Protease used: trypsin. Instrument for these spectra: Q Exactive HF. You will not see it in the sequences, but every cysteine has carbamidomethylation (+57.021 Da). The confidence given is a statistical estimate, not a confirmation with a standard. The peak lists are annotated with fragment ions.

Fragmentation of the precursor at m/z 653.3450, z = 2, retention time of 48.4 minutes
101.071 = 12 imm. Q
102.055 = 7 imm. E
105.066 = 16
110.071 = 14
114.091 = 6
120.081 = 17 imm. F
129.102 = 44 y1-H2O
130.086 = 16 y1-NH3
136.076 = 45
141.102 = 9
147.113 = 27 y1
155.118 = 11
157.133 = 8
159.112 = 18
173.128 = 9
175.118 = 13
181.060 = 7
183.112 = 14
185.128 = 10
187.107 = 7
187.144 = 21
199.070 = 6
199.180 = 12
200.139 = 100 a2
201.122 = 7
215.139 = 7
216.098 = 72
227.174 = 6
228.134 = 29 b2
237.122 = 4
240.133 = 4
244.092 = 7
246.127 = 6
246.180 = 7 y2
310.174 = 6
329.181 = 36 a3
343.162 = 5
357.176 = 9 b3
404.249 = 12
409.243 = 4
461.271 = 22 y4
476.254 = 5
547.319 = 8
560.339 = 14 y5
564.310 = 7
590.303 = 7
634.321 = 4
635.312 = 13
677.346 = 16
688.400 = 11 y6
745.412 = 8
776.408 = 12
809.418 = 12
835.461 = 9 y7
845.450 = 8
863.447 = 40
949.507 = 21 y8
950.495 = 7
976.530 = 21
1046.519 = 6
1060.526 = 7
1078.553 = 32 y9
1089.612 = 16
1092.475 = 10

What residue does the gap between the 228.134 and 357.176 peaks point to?
The step is 129.042; glutamate (E) has residue mass 129.043 and matches it.

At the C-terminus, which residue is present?
Lysine, symbol K.

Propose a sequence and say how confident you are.
NIENFQVTNVK
Conf.: 99%

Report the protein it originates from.
Luciferin 4-monooxygenase (100121299, A0A7M7TDI1), residues 172 to 182.

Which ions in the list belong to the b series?
b2 and b3.

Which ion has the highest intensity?
m/z 200.139 corresponds to a2, i.e. the first 2 residues (NI), charge 1+, minus CO.

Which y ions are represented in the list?
y1, y2, y4, y5, y6, y7, y8 and y9.